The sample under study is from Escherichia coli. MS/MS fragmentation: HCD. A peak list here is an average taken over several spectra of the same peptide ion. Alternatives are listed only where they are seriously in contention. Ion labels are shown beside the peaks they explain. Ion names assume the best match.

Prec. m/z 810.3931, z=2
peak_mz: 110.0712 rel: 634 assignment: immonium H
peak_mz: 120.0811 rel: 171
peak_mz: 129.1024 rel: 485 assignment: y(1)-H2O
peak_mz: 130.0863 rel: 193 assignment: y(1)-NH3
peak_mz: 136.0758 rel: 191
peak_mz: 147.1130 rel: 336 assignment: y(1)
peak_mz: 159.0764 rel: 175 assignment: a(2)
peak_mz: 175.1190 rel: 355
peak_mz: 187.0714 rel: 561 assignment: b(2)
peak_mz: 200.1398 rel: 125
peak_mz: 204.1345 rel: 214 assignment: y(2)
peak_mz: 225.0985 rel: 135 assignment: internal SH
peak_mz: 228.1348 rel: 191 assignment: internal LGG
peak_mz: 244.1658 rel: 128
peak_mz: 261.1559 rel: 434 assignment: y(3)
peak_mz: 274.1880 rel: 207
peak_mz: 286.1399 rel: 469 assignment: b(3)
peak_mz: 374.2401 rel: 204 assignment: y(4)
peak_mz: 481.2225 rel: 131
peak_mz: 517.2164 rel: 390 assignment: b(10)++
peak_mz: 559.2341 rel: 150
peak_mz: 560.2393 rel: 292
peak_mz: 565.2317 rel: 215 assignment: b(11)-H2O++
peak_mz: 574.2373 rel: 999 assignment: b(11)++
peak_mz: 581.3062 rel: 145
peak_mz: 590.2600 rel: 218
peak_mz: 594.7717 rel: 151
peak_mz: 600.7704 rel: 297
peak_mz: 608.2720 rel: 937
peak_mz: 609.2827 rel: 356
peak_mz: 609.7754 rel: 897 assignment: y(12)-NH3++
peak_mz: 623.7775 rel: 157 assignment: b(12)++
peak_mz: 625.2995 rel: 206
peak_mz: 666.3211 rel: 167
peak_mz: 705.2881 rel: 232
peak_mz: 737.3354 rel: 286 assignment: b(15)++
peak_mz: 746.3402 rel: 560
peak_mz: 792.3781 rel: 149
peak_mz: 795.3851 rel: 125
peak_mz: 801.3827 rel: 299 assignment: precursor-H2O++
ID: GEVVSHIASDNVLGGK plus a potassium ion in place of a proton (+37.956 Da), site not determined
Reliability: 0.99
Runners-up: none
Species: Escherichia coli